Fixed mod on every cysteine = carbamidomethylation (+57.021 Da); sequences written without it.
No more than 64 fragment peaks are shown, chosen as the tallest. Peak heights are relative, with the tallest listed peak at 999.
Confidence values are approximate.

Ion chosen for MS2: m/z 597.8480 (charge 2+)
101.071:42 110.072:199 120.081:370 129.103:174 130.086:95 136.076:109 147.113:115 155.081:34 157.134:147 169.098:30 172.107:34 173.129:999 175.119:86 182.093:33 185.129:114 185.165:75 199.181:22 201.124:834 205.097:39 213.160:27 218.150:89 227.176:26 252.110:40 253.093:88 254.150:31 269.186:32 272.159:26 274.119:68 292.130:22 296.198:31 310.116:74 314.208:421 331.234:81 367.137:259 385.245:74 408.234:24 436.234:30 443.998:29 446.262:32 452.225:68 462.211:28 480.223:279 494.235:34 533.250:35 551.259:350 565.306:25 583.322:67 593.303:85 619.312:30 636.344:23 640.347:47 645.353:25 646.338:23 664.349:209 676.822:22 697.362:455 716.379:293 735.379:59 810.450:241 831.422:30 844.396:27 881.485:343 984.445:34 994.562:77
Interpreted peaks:
- y1 +K, 147.113
- y2 +A, 218.150
- y3 +L, 331.234
- y4 +D, 446.262
- y5 +H, 583.322
- y6 +G, 640.347
- y7 +G, 697.362
- y8 +I, 810.450
- y9 +A, 881.485
- y10 +L, 994.562
- b2 +SL, 201.124
- b3 +L, 314.208
- b4 +A, 385.245
- y1-H2O, 129.103
- y1-NH3, 130.086
- y5-H2O, 565.306
- b3-H2O, 296.198
- a2, 173.129
- int LA-CO, 157.134
- int LA, 185.129
- int LL-CO, 199.181
- int LL, 227.176
- int GGH, 252.110
- int HD, 253.093
- int GHD, 310.116
- int GGHD, 367.137
- imm H, 110.072
Candidate: SLLAIGGHDLAK (confidence 99%)
Monoisotopic mass: 1193.6768 Da | Precursor error: +3.9 ppm | Share of listed intensity explained: 65% | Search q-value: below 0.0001 | From protein: B3/B4 tRNA-binding domain-containing protein (HMPREF9195_00826, A0AA87NMK3) | Residues: 111-122 | Observed mass: 1193.681 Da

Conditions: Sample conditions: material: cell pellet. The digesting enzyme was trypsin. Acquisition was done on Q Exactive.